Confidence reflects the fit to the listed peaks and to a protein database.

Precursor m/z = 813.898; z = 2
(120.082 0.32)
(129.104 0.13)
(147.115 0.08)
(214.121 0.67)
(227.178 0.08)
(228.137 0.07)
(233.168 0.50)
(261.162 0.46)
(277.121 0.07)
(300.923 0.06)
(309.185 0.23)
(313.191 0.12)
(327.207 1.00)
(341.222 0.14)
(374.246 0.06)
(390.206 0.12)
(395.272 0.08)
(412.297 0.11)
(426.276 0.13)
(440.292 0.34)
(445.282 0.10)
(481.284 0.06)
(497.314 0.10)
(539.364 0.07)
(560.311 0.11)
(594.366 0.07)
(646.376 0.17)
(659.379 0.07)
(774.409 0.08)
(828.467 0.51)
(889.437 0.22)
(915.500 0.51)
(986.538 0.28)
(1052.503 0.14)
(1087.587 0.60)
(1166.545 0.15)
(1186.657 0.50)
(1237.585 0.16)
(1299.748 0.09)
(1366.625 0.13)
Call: LFEANYDDVDALNK (prob. 99%)
Chemical formula: C72H107N17O26
Cleavages seen: 12 of 13
Source protein: NmrA family NAD(P)-binding protein (KII88_00450, A0AB35FWK6)
Protein's organism: Leuconostoc gelidum
Precursor neutral mass: 1625.781 Da
Assigned peaks:
(120.082 0.32) = F immonium
(129.104 0.13) = y1-H2O
(147.115 0.08) = y1
(214.121 0.67) = ?
(227.178 0.08) = ?
(228.137 0.07) = ?
(233.168 0.50) = a2
(261.162 0.46) = b2
(277.121 0.07) = ?
(300.923 0.06) = ?
(309.185 0.23) = ?
(313.191 0.12) = ?
(327.207 1.00) = ?
(341.222 0.14) = ?
(374.246 0.06) = y3
(390.206 0.12) = b3
(395.272 0.08) = ?
(412.297 0.11) = ?
(426.276 0.13) = ?
(440.292 0.34) = ?
(445.282 0.10) = y4
(481.284 0.06) = ?
(497.314 0.10) = ?
(539.364 0.07) = ?
(560.311 0.11) = y5
(594.366 0.07) = ?
(646.376 0.17) = ?
(659.379 0.07) = y6
(774.409 0.08) = y7
(828.467 0.51) = ?
(889.437 0.22) = y8
(915.500 0.51) = ?
(986.538 0.28) = ?
(1052.503 0.14) = y9
(1087.587 0.60) = ?
(1166.545 0.15) = y10
(1186.657 0.50) = ?
(1237.585 0.16) = y11
(1299.748 0.09) = ?
(1366.625 0.13) = b12

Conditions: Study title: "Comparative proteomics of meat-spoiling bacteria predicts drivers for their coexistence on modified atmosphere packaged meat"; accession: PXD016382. The proteins underwent trypsin digestion. Fragmentation was carried out by HCD, with Q Exactive HF-X as the instrument.